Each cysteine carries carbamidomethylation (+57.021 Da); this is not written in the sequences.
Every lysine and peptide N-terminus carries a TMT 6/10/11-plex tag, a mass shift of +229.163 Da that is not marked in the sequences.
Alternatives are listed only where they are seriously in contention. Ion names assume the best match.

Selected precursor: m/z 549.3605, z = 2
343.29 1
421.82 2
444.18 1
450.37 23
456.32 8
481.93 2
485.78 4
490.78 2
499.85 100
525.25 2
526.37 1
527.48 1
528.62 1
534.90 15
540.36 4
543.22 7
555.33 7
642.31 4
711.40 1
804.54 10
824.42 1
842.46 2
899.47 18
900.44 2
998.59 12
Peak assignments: y6 at 555.33; y7 at 642.31; b2 at 456.32; b3 at 543.22; b5 at 711.40; b3-18 at 525.25; precursor-18^2+ at 540.36
Candidates:
1. LLSPALGVV (prob. 0.90)
PTMs: only the fixed ones
Formula: C49[13C]4H93N10[15N]O13
Precursor mass error: +0.5 ppm
Share of listed intensity explained: 14%
Bonds covered: 3 of 8
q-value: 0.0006
Protein match: Microtubule-associated protein 1S (Map1s, Q8C052)
Residues: 322-330
Species: Mus musculus
Neutral mass: 1096.706 Da

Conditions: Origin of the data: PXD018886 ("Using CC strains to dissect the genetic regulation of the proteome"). The sample analysed here came from Mus musculus. Liver lysed in urea/EPPS, reduced, alkylated, Lys-C/trypsin digested, TMT11plex labelled with pooled reference channel, basic pH reversed-phase fractionation (12 of 24 fractions), nanoLC on Accucore C18, Orbitrap Fusion Lumos SPS-MS3. Sample details: material: liver; strain: Collaborative Cross inbred strains (mixed); mixed: 10 Collaborative Cross mice of both sexes plus pooled reference channel. Proteins were subjected to digestion with trypsin. Fragmentation by CID; spectra measured on Orbitrap Fusion Lumos. Fragments were measured at unit resolution, so match them within 0.5 m/z.